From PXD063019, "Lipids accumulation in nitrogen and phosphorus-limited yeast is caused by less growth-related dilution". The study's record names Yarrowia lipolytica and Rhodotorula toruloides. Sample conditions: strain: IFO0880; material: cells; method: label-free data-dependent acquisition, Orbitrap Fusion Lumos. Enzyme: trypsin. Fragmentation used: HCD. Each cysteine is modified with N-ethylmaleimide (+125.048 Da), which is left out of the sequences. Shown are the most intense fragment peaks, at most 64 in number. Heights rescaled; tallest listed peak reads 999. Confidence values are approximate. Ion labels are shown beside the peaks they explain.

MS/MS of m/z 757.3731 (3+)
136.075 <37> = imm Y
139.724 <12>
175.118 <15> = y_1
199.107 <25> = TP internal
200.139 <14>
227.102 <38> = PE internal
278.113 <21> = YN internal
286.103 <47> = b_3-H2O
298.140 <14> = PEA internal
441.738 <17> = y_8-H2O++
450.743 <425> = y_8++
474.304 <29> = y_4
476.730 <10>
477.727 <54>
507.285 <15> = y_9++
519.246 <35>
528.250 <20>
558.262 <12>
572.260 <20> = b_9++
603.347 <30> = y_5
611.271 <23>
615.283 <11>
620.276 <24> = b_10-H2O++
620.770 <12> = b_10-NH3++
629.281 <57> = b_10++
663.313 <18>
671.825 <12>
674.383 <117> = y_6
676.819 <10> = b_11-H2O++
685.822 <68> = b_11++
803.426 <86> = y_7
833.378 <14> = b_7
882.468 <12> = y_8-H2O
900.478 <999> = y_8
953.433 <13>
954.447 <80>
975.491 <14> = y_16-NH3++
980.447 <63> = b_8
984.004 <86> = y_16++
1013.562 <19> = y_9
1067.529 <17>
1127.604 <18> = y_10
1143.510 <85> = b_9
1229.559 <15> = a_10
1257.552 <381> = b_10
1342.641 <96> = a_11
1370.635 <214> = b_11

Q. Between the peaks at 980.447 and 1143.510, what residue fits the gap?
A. Gap of 163.063 observed, consistent with residue mass 163.063 for tyrosine (Y).

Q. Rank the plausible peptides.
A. DSTPFREFYNIPEAETVVR - almost certain, 99%

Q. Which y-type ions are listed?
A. y1, y4, y5, y6, y7, y8, y9, y10 and y16.